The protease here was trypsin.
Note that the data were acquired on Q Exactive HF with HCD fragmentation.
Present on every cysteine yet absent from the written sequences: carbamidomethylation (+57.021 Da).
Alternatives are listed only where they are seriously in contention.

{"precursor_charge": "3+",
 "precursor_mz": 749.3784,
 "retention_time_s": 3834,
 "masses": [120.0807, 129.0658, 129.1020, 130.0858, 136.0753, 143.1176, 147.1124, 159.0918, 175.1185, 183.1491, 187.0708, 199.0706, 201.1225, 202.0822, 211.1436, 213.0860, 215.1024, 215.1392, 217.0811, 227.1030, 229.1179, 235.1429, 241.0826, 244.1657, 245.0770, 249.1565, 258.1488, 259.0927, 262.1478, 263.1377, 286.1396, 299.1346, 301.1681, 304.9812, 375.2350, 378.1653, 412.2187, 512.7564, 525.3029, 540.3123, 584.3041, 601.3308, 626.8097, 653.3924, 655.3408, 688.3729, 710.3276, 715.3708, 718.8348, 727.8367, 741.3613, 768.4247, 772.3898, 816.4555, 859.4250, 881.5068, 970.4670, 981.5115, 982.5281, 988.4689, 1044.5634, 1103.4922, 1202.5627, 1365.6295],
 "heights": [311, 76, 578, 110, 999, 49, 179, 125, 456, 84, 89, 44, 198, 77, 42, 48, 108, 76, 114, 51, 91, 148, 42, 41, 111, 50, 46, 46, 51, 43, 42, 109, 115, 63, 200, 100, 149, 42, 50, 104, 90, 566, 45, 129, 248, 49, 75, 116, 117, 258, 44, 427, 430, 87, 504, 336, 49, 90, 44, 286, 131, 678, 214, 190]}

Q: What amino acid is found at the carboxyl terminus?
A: Arginine (R)

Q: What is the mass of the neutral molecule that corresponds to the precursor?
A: 2245.113 Da, where the mass equals 3 times (m/z − 1.00728).

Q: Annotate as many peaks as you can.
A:
mz,ion
136.0753,immonium Y
175.1185,y_1
199.0706,int ES-H2O
201.1225,a_2
202.0822,int SN
215.1024,int VD
217.0811,int ES
227.1030,int PE
229.1179,b_2
235.1429,int YV-CO
245.0770,int DE
262.1478,b_5-H2O(2+)
263.1377,int YV
299.1346,int PSN
301.1681,y_5(2+)
375.2350,y_3
378.1653,int YVD
412.2187,int PSNI
525.3029,int PSNIL
584.3041,y_5-NH3
601.3308,y_5
655.3408,b_6
715.3708,y_6
768.4247,b_7
772.3898,y_7
859.4250,y_8
881.5068,b_8
970.4670,y_9-H2O
988.4689,y_9
1044.5634,b_9
1103.4922,y_10
1202.5627,y_11
1365.6295,y_12

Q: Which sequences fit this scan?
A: DLKPSNILYVDESGNPESIR (99%)

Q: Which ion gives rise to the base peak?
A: m/z 136.0753 = immonium Y; the immonium ion of tyrosine.

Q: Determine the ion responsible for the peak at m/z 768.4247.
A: m/z 768.4247 is labelled b_7, which refers to the first 7 residues (DLKPSNI), charge 1+.

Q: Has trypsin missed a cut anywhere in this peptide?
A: Count: 0.